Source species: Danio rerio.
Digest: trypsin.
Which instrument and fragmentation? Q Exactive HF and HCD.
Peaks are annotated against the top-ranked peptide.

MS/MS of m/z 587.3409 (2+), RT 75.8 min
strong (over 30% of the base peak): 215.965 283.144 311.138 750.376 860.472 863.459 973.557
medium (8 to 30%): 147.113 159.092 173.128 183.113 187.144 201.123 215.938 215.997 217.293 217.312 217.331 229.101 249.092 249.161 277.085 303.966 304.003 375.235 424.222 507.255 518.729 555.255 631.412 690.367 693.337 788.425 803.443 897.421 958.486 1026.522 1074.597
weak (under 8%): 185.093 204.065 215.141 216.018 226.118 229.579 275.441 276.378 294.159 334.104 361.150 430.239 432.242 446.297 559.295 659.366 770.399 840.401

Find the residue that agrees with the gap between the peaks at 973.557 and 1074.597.
Here the gap is 101.040, a match for threonine (T) with its residue mass of 101.048.

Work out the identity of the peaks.
147.113,y(1) +K
446.297,y(4) +LSV
690.367,y(6) +ED
803.443,y(7) +I
860.472,y(8) +G
973.557,y(9) +L
1074.597,y(10) +T
201.123,b(2) +VT
183.113,b(2)-H2O
173.128,a(2)

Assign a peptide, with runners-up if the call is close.
* VTLGIEDLSVK (0.99)

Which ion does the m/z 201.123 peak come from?
Peak m/z 201.123 -> b(2): the first 2 residues (VT), charge 1+.